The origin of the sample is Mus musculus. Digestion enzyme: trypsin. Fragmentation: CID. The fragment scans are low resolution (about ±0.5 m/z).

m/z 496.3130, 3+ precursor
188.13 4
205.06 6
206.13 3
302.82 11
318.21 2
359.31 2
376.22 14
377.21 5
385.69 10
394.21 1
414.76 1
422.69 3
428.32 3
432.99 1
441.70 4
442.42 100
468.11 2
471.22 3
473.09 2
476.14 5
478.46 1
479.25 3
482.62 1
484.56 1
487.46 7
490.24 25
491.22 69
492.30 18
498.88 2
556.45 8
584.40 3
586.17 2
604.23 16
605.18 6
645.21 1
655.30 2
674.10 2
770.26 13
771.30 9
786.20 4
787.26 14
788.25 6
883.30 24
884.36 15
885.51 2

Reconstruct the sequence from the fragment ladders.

Precursor m/z = 496.3130, charge = 3+, neutral mass = 1485.917 Da.

Start at 19.018 (water plus a proton) and follow the y series from the C-terminus:
y1 376.22: +357.20 = K(+229.16)
y2 491.22: +115.00 = D
y3 604.23: +113.01 = L/I
What remains between the final y ion and the whole peptide (MH+)? 882.69 = a stretch that the mass alone does not identify

b ions, from the N-terminus, starting at a proton (1.007):
b2 471.22: +470.21 = a gap that may be L/I + Q, after taking off the terminal +229.16 (this step gives no order)
b3 584.40: +113.18 = L/I
b4 655.30: +70.90 = A
b5 770.26: +114.96 = D
b6 883.30: +113.04 = L/I
From the last b ion to the whole peptide (MH+ - H2O): 585.61 = a stretch that the mass alone does not identify

What the steps support is [470.21 Da]LADLLDK(tmt); they leave the rest open. Leu and Ile weigh the same, so both are written L.

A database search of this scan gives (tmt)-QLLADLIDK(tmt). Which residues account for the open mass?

(tmt)-QL accounts for the 470.21 gap (calc. 470.306).
Calculated mass 1485.917 Da; observed 1485.917 Da.

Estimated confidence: 99%
Fragment matches: 302.82 y3^2, 359.31 y4^2, 376.22 y1, 377.21 y1+i, 385.69 b5^2, 442.42 b6^2, 471.22 b2, 491.22 y2, 492.30 y2+i, 584.40 b3, 604.23 y3, 605.18 y3+i, 655.30 b4, 770.26 b5, 883.30 b6, 884.36 b6+i